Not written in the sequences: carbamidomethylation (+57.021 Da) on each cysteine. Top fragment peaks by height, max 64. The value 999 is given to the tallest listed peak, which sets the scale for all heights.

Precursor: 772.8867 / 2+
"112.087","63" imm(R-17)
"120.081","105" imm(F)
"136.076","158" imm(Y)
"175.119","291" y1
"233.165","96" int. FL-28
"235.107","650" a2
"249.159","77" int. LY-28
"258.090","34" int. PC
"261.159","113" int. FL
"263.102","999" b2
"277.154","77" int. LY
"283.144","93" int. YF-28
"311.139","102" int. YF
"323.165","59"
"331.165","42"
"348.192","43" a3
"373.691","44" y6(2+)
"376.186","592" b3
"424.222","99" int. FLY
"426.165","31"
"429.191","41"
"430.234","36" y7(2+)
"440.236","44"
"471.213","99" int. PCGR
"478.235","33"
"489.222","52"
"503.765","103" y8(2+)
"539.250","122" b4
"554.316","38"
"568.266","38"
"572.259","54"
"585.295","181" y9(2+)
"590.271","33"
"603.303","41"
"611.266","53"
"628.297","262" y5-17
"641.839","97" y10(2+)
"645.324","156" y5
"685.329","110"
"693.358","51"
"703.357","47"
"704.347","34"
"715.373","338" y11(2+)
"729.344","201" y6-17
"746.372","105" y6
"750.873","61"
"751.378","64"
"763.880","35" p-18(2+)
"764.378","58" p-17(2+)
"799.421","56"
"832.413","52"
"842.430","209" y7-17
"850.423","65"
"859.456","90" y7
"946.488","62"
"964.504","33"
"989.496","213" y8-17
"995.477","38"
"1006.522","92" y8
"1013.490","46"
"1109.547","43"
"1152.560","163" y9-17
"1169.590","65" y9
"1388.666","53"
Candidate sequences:
  DFLYFLTPCGRR: 99%
PTMs: only the fixed ones
Monoisotopic mass: 1543.7606 Da
Cleavages seen: 8 of 11
Residues whose order the peaks leave open: P8-R11

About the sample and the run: Recorded for this sample: run type: standard. The peptide ions were fragmented by HCD. Sample: chemically synthesised peptides.